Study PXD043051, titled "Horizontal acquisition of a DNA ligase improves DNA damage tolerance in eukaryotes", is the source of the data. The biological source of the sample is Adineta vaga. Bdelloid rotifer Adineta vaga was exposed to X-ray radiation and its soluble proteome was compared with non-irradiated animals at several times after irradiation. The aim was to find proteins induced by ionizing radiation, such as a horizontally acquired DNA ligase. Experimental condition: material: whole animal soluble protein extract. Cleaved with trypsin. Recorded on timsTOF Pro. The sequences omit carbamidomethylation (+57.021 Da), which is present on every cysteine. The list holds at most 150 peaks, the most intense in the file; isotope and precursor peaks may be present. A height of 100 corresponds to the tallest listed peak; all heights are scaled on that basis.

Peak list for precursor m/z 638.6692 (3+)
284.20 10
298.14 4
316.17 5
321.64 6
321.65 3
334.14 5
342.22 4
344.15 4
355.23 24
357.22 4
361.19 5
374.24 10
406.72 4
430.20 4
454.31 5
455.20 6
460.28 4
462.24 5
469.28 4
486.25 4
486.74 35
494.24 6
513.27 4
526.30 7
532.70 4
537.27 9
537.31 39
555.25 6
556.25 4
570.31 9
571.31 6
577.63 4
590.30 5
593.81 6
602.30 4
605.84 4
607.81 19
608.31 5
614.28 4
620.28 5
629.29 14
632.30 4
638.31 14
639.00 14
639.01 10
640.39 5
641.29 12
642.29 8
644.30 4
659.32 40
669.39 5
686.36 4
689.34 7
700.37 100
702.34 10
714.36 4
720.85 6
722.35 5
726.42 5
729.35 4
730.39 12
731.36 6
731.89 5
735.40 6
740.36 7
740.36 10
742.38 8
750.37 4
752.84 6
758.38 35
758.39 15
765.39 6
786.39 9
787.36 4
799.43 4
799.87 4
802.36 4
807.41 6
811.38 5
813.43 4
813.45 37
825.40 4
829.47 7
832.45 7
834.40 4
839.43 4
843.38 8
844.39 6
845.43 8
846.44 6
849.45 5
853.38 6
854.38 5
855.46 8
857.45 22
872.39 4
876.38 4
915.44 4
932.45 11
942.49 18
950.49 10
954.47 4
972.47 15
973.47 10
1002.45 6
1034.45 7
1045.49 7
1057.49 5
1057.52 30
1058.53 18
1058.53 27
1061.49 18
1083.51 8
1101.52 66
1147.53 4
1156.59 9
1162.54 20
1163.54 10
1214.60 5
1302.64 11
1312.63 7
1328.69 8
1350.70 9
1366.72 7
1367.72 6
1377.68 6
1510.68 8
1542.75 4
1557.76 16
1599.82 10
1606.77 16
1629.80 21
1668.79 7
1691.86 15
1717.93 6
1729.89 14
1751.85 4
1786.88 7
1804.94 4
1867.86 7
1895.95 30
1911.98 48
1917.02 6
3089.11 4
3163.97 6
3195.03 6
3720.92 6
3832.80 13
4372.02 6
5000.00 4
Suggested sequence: KTYHEVVDEIYYQVK
Confidence: 90%
Next best: none close
Mods: none; Molecular formula: C89H132N20O27; Theoretical neutral mass: 1912.9571 Da; Mass error: +15.0 ppm; Backbone bonds with an ion: 9 of 14; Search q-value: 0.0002; Neutral mass: 1912.986 Da; Order not fixed by the main ion series: K1-E5, V14-K15
Peak labels:
374.24 y3
537.31 y4
700.37 y5
813.45 y6
942.49 y7
1057.52 y8
1156.59 y9
659.32 b5
758.39 b6
857.45 b7
972.47 b8
486.74 b8++
1101.52 b9
1214.60 b10
607.81 b10++
1377.68 b11
689.34 b11++
1668.79 b13
357.22 y3-NH3
834.40 y13-NH3++
321.64 b5-NH3++
740.36 b6-H2O
839.43 b7-H2O
954.47 b8-H2O
1083.51 b9-H2O
730.39 a6
344.15 int(VDE)
455.20 int(YYQ)
608.31 b10++ iso1
973.47 b8 iso1
1058.53 y8 iso1